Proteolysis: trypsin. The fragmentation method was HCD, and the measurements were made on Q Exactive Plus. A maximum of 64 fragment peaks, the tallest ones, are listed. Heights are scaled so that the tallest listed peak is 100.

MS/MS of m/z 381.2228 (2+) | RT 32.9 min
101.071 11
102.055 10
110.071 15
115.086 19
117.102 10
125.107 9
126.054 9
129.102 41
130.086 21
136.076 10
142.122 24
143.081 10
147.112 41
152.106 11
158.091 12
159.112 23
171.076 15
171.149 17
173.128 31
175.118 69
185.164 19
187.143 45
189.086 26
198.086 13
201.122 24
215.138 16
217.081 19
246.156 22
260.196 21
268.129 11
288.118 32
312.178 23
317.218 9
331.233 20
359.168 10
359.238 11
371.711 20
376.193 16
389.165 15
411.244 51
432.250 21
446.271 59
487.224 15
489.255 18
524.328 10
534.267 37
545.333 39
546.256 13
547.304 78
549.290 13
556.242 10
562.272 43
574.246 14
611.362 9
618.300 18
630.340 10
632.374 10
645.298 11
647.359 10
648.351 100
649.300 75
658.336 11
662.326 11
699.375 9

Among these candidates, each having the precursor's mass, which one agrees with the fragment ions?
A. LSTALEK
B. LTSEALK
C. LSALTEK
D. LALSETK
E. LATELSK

The answer is LTSEALK, option B.

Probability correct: 0.99
Assigned peaks: [(102.06, "imm. E"), (129.10, "y1-H2O"), (130.09, "y1-NH3"), (147.11, "y1"), (187.14, "a2"), (215.14, "b2"), (260.20, "y2"), (288.12, "int(SEA)"), (331.23, "y3"), (389.17, "int(TSEA)"), (547.30, "y5"), (630.34, "y6-H2O"), (648.35, "y6")]